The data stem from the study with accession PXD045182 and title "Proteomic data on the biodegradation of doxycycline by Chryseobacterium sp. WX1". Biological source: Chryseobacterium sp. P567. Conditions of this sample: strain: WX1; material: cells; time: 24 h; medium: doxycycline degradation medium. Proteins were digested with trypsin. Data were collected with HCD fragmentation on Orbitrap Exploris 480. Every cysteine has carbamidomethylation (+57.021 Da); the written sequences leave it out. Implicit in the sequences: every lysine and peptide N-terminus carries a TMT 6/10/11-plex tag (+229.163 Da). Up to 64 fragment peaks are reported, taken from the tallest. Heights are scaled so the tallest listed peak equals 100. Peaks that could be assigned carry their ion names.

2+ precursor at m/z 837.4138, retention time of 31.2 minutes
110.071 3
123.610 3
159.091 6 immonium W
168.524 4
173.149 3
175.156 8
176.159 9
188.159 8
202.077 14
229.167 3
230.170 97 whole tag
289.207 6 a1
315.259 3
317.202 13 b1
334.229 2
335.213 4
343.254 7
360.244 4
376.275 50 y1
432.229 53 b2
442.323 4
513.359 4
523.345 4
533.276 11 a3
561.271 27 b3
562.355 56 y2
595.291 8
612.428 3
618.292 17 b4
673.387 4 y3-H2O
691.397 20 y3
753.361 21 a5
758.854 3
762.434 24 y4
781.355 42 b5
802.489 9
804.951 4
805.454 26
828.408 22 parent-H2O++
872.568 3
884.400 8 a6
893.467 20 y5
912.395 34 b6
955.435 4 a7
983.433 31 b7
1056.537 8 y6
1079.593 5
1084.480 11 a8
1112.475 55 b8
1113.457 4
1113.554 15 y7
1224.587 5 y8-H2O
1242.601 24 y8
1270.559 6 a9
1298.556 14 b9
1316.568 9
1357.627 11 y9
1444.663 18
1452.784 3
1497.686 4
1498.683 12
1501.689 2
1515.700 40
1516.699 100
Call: SDEGYMAEWK
Chance of being right: 0.99
Modifications: only the fixed ones | Calculated monoisotopic mass: 1672.8173 Da | Mass error: -2.5 ppm | Matched intensity: 68% | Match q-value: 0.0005 | From protein: Transcriptional regulator (EU348_20430, A0A411DSQ4) | Precursor neutral mass: 1672.813 Da